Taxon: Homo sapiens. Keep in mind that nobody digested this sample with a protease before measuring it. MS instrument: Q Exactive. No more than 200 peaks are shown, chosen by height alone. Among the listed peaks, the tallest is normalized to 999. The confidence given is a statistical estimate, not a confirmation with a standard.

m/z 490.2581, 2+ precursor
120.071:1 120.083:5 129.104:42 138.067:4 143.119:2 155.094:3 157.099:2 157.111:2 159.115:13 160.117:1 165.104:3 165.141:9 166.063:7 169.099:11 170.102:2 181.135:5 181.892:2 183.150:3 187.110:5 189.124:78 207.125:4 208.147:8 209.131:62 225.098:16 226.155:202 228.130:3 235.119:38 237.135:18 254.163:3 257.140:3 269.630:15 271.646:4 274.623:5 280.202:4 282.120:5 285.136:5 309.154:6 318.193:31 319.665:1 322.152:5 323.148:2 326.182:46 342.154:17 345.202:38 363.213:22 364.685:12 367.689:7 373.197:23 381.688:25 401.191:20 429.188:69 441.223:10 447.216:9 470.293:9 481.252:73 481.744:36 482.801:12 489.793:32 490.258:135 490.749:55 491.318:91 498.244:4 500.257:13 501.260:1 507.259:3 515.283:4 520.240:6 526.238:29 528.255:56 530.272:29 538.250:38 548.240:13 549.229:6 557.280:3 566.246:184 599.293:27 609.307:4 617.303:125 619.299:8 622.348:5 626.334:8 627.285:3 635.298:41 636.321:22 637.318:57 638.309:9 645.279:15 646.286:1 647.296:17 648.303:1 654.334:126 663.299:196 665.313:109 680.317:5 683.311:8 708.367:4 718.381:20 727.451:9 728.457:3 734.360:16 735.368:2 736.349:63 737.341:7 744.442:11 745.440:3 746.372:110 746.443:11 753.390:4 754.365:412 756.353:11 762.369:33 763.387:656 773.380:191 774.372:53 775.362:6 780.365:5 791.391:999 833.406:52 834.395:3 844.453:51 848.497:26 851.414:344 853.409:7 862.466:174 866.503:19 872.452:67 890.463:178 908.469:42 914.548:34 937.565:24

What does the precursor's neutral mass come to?
978.502 Da [(m/z − 1.00728) × 2].

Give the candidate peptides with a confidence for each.
KPHSGFHVA
Probability: 99%
Runners-up: none found

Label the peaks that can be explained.
y2+	189.124
y3+	326.182
y5+	530.272
y6+	617.303
y6++	309.154
y7+	754.365
y8+	851.414
b2+	226.155
b3+	363.213
b6+	654.334
b7+	791.391
b8+	890.463
y6-H2O+	599.293
y7-H2O+	736.349
y8-H2O+	833.406
b2-H2O+	208.147
b2-NH3+	209.131
b3-H2O+	345.202
b6-H2O+	636.321
b7-H2O+	773.380
b7-NH3+	774.372
b8-H2O+	872.452
a8+	862.466
prec-H2O++	481.252
prec-NH3++	481.744
prec++	490.258
int PH-CO	207.125
int HS	225.098
int PH	235.119
int HV	237.135
int FH-CO	257.140
int HSG	282.120
int FH	285.136
int PHS	322.152
int GFH	342.154
int HSGF	429.188
int GFHV	441.223
int PHSGF	526.238
int PHSGFH	663.299
imm F	120.083

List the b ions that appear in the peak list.
b2, b3, b6, b7 and b8.

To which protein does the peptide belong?
Calcium uptake protein 2, mitochondrial (MICU2, Q8IYU8), residues 172 to 180.

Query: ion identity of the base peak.
The m/z 791.391 peak is b7+, meaning the first 7 residues (KPHSGFH), charge 1+.